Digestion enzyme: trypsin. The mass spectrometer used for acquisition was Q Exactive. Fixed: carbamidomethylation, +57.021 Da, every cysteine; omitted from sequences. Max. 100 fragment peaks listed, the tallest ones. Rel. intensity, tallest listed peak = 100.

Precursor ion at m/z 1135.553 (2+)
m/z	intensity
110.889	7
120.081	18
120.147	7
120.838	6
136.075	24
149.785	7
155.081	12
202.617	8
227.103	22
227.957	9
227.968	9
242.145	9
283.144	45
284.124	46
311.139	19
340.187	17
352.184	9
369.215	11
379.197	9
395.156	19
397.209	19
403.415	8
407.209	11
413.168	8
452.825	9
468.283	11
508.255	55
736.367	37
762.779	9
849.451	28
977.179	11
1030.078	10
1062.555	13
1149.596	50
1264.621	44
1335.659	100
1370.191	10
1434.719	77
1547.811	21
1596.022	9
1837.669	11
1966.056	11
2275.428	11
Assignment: FYEGPELVADSNVILDTTMR
P(correct): 0.99
Elemental formula: C100H156N24O34S
Monoisotopic mass: 2269.0936 Da
Share of listed intensity explained: 75%
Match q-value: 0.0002
Observed mass: 2269.091 Da
Labelled peaks: [(120.081, "immonium F"), (136.075, "immonium Y"), (155.081, "int. GP"), (227.103, "int. PE"), (283.144, "a2"), (284.124, "int. EGP"), (311.139, "b2"), (340.187, "int. PEL"), (397.209, "int. GPEL"), (407.209, "y3"), (413.168, "int. EGPE"), (508.255, "y4"), (736.367, "y6"), (849.451, "y7"), (1062.555, "y9"), (1149.596, "y10"), (1264.621, "y11"), (1335.659, "y12"), (1434.719, "y13"), (1547.811, "y14")]